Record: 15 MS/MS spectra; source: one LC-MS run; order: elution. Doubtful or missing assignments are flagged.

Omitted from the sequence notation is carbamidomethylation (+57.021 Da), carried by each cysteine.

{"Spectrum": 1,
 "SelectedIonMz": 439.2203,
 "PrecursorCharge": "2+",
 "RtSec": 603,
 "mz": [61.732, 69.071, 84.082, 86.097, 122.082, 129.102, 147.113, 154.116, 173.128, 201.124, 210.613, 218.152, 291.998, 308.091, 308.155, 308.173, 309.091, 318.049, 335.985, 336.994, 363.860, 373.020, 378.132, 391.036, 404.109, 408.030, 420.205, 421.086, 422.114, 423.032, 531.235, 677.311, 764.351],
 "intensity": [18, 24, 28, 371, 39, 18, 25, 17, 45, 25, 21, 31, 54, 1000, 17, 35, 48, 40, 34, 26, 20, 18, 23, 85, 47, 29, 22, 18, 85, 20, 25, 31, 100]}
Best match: ISEQSDAK (80%)
Measured neutral mass: 876.426 Da
Peak annotations:
| m/z | ion |
|---|---|
| 147.113 | y1 |
| 218.152 | y2 |
| 420.205 | y4 |
| 677.311 | y6 |
| 764.351 | y7 |
| 201.124 | b2 |
| 129.102 | y1-H2O |
| 531.235 | y5-NH3 |
| 173.128 | a2 |
| 84.082 | imm. K-NH3 |
| 86.097 | imm. L/I |

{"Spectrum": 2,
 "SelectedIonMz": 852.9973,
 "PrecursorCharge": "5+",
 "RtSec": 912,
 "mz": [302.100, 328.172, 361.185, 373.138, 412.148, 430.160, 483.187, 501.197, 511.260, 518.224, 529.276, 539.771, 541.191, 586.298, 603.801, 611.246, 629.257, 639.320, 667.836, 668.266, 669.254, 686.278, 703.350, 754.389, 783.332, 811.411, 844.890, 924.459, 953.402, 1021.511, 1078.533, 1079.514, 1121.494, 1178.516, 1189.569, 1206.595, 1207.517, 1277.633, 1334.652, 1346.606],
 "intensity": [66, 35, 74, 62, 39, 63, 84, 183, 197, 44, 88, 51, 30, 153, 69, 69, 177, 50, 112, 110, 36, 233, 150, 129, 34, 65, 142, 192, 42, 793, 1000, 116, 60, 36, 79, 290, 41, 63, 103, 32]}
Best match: none found
Measured neutral mass: 4259.950 Da

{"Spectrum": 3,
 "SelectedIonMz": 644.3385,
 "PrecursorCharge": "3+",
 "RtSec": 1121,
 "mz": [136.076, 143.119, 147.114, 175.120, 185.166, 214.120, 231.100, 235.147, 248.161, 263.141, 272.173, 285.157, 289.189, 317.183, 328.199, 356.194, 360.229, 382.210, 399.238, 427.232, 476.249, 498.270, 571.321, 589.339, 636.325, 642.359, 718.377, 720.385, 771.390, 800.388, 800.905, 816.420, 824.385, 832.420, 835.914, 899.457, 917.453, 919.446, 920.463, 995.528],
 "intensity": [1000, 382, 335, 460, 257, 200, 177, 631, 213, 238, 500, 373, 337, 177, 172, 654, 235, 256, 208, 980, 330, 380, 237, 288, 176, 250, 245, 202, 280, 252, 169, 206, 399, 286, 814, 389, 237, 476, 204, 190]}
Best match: no confident match
Measured neutral mass: 1929.994 Da

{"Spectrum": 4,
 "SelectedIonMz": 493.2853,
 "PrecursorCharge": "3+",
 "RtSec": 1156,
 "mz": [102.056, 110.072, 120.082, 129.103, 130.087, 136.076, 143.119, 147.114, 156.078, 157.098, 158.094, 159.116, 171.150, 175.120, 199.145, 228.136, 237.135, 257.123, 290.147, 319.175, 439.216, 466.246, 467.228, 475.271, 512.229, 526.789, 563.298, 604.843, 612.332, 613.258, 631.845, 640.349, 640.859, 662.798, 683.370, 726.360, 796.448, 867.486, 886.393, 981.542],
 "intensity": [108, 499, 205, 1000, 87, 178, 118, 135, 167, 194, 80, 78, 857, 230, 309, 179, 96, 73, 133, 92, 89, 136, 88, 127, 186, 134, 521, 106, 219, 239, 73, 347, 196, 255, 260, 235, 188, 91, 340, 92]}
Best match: no reliable match
Measured neutral mass: 1476.834 Da

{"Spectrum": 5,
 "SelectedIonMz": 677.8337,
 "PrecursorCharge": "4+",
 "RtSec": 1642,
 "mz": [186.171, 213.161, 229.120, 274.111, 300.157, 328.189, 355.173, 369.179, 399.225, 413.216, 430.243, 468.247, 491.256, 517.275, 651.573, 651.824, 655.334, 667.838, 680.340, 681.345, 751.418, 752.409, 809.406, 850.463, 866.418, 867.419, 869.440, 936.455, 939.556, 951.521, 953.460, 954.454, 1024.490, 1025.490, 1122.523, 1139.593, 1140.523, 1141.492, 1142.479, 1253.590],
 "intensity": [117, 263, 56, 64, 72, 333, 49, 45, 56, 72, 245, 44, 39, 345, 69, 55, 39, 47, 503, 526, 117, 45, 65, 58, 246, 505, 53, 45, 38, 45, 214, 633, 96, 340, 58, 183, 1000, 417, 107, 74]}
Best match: no confident match
Measured neutral mass: 2707.306 Da
Seems to contain ions of: VLDASWYSPGTR (2+), giving b2 213.161, b3 328.189, b4 399.225, y4 430.243, y5 517.275, y6 680.340, y7 866.418, y9 1024.490

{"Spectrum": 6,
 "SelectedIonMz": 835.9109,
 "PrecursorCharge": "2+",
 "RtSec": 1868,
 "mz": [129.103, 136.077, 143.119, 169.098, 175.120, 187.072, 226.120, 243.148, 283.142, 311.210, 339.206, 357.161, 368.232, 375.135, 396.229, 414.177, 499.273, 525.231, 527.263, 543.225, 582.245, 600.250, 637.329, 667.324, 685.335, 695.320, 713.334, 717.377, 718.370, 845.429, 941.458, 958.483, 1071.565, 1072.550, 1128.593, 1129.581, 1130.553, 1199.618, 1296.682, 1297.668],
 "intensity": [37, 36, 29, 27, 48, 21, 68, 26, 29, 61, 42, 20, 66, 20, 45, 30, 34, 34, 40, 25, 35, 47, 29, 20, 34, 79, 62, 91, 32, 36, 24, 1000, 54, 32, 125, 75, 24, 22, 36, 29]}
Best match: no peptide assigned
Measured neutral mass: 1669.807 Da

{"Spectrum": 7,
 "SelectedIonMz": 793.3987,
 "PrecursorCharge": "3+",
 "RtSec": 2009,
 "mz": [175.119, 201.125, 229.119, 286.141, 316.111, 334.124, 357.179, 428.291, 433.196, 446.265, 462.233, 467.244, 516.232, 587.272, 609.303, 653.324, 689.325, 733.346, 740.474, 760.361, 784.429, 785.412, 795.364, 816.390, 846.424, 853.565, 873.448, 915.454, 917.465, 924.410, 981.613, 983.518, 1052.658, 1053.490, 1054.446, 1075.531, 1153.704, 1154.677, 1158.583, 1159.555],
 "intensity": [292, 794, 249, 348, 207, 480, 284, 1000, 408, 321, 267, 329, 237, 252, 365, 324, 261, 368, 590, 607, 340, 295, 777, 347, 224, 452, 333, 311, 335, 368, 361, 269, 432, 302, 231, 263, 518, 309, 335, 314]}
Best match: unassigned
Measured neutral mass: 2377.174 Da

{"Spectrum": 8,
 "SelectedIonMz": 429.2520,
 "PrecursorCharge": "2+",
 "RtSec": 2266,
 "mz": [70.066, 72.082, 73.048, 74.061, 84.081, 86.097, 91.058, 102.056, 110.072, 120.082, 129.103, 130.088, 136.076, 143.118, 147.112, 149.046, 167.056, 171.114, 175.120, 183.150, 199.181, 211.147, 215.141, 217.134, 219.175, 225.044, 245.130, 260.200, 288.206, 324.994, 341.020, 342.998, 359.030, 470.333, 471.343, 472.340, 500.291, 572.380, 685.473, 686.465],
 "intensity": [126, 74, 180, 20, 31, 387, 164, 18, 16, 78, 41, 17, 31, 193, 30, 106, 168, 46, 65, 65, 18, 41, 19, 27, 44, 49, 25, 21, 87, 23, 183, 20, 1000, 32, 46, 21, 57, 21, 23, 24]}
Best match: FPIPDLR (45%)
Measured neutral mass: 856.489 Da
Peak annotations:
| m/z | ion |
|---|---|
| 175.120 | y1 |
| 288.206 | y2 |
| 500.291 | y4 |
| 245.130 | b2 |
| 217.134 | a2 |
| 70.066 | imm. P |
| 86.097 | imm. L/I |
| 120.082 | imm. F |

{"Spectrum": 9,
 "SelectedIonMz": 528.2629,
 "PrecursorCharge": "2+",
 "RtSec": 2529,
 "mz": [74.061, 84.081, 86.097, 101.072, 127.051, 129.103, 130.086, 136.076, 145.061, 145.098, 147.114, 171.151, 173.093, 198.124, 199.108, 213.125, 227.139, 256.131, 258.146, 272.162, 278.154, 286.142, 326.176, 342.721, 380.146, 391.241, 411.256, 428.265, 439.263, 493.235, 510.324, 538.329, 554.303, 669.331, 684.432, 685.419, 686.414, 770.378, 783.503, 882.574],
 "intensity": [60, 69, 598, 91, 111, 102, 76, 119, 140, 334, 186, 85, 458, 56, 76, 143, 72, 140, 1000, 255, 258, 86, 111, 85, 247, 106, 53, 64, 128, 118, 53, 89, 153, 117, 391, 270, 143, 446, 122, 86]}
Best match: unassigned
Measured neutral mass: 1054.511 Da

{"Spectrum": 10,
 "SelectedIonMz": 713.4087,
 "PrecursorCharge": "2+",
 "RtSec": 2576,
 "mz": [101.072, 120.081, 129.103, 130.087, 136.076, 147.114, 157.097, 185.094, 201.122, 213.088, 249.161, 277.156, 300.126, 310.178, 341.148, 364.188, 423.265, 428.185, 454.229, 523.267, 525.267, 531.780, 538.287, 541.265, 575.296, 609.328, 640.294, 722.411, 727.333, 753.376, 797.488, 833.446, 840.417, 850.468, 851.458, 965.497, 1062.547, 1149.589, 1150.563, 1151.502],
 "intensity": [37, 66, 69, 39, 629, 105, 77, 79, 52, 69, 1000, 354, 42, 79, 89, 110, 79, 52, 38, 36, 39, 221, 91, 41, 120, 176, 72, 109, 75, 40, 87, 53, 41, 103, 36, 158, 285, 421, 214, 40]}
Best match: LTEDGLPLGVNLGK (40%)
Measured neutral mass: 1424.803 Da
Peak annotations:
| m/z | ion |
|---|---|
| 147.114 | y1 |
| 797.488 | y8 |
| 129.103 | y1-H2O |
| 130.087 | y1-NH3 |
Probable second peptide in the scan: YISPDQLADLYK (2+), giving b2 277.156, y2 310.178, b3 364.188, y4 538.287, y5 609.328, y6 722.411, y7 850.468, y8 965.497, y9 1062.547

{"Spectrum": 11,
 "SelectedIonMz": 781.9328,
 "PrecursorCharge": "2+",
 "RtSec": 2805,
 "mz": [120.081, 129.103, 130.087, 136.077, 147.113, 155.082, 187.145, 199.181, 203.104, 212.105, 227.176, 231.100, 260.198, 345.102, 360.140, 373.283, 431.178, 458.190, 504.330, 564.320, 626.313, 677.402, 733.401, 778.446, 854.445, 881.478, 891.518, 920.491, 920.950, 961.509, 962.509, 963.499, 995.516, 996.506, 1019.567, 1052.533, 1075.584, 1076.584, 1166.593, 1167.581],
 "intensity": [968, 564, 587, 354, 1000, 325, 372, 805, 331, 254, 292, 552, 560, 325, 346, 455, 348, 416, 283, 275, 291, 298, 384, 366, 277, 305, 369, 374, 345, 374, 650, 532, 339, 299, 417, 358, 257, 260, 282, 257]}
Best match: TEEALQLYNQIIK (98%)
Chemical formula: C70H115N17O23
Measured neutral mass: 1561.851 Da
Peak annotations:
| m/z | ion |
|---|---|
| 147.113 | y1 |
| 260.198 | y2 |
| 373.283 | y3 |
| 778.446 | y6 |
| 891.518 | y7 |
| 231.100 | b2 |
| 360.140 | b3 |
| 431.178 | b4 |
| 129.103 | y1-H2O |
| 130.087 | y1-NH3 |
| 203.104 | a2 |
| 136.077 | imm. Y |

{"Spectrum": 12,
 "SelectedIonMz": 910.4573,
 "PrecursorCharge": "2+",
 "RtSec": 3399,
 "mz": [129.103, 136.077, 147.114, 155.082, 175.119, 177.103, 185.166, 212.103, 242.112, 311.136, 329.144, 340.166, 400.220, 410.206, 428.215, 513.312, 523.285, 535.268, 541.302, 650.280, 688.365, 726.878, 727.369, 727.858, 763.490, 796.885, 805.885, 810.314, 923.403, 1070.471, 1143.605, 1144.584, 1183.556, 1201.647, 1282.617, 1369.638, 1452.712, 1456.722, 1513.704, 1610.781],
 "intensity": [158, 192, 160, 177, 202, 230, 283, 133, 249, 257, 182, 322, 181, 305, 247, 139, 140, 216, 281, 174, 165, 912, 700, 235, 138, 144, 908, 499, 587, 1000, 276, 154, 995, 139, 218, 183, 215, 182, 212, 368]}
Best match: unknown
Measured neutral mass: 1818.900 Da

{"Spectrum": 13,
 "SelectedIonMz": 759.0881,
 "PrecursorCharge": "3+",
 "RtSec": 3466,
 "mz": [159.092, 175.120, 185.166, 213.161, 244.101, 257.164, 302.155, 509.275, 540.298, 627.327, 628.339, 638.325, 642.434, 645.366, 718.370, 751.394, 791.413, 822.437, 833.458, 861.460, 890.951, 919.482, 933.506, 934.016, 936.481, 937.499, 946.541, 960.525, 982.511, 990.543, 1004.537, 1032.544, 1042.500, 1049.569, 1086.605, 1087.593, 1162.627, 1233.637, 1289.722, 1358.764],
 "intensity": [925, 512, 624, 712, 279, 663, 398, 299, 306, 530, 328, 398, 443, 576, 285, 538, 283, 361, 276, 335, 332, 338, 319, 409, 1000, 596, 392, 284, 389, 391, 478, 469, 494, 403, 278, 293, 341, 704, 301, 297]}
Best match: no reliable match
Measured neutral mass: 2274.242 Da

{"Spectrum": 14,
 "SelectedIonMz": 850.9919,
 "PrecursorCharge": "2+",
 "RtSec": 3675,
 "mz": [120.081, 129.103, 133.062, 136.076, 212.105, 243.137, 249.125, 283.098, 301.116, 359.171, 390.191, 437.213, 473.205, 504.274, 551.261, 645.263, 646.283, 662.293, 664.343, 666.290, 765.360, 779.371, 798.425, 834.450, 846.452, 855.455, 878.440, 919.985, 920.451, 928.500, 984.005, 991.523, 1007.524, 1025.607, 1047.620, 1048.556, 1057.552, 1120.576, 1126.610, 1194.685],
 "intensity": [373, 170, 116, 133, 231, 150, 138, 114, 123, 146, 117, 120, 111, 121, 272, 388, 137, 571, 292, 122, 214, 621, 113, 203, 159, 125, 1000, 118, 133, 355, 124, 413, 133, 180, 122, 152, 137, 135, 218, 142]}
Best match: not identified
Measured neutral mass: 1699.969 Da

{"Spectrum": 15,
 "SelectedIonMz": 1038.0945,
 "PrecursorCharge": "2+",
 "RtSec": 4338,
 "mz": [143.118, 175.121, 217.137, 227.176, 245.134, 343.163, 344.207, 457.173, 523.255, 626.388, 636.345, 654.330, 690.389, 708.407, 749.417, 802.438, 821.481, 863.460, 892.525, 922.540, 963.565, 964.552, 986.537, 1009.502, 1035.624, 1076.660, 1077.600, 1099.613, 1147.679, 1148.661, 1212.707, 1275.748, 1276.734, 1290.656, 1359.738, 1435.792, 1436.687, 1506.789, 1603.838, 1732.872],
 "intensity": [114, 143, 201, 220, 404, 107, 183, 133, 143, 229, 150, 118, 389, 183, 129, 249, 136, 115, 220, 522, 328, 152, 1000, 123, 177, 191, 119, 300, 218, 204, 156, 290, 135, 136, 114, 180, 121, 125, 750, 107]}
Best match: LLVQDFFLLPAQPM[Oxidation]ISVK (90%)
Chemical formula: C99H159N21O25S
Measured neutral mass: 2074.174 Da
Peak annotations:
| m/z | ion |
|---|---|
| 690.389 | y6 |
| 986.537 | y9 |
| 1099.613 | y10 |
| 1212.707 | y11 |
| 227.176 | b2 |
| 626.388 | y6-CH4SO |
| 922.540 | y9-CH4SO |
| 1035.624 | y10-CH4SO |
| 802.438 | y14-H2O++ |
| 343.163 | internal-VQD |
| 523.255 | internal-DFFL |
| 654.330 | internal-PAQPM[Oxidation]I |
Probable second peptide in the scan: MLVEPACGAALAAIYSGLLR (2+), giving y1 175.121, b2 245.134, y6 708.407, y8 892.525, y9 963.565, y13 1275.748

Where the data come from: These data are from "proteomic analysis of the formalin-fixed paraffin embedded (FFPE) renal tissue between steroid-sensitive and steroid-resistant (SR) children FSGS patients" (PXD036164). Source organism: Homo sapiens. Conditions of this sample: material: kidney biopsy, formalin-fixed paraffin-embedded; clinical group: focal segmental glomerulosclerosis (children). Digestion enzyme: trypsin. Peptides were fragmented with HCD and the spectra were recorded on Q Exactive HF.